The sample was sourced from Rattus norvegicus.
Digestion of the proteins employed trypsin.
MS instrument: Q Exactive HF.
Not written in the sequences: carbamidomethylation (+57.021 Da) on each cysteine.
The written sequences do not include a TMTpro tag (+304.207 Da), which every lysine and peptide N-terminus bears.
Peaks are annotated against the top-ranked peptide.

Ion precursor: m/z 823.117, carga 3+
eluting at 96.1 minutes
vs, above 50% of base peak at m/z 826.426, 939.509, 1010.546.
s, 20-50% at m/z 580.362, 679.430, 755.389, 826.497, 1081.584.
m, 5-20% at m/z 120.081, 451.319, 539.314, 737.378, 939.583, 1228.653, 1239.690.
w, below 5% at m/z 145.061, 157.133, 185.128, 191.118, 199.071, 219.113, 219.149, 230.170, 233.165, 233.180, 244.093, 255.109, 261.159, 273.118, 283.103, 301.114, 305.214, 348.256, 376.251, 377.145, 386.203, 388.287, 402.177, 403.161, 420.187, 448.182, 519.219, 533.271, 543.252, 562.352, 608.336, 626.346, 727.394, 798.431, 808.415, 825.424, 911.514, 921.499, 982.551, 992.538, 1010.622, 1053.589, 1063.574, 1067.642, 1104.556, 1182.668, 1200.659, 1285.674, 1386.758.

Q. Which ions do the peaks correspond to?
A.
- imm F, 120.081
- internal-AL-CO, 157.133
- internal-AL, 185.128
- internal-AF-CO, 191.118
- internal-AF, 219.113
- internal-LF-CO, 233.165
- internal-N(deam)GA, 244.093
- internal-LF, 261.159
- internal-GN(deam)GA, 301.114
- cleaved tag, 305.214
- a1, 348.256
- b1, 376.251
- internal-FGN(deam)G, 377.145
- y1, 451.319
- b2, 539.314
- y2-H2O, 562.352
- y2, 580.362
- b3-H2O, 608.336
- b3, 626.346
- y3, 679.430
- a4, 727.394
- b4-H2O, 737.378
- b4, 755.389
- a5, 798.431
- b5-H2O, 808.415
- b5, 826.426
- y4, 826.497
- a6, 911.514
- y15++, 921.499
- b6, 939.509
- y5, 939.583
- a7, 982.551
- b7-H2O, 992.538
- b7, 1010.546
- y6, 1010.622
- a8, 1053.589
- b8-H2O, 1063.574
- y7, 1067.642
- b8, 1081.584
- y8, 1182.668
- a9, 1200.659
- b9, 1228.653
- y9, 1239.690
- b10, 1285.674
- y10, 1386.758

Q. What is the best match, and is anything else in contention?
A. AYSEALAAFGN(deam)GALFVEK, probability 0.99

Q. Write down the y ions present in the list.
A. y1, y2, y3, y4, y5, y6, y7, y8, y9, y10 and y15.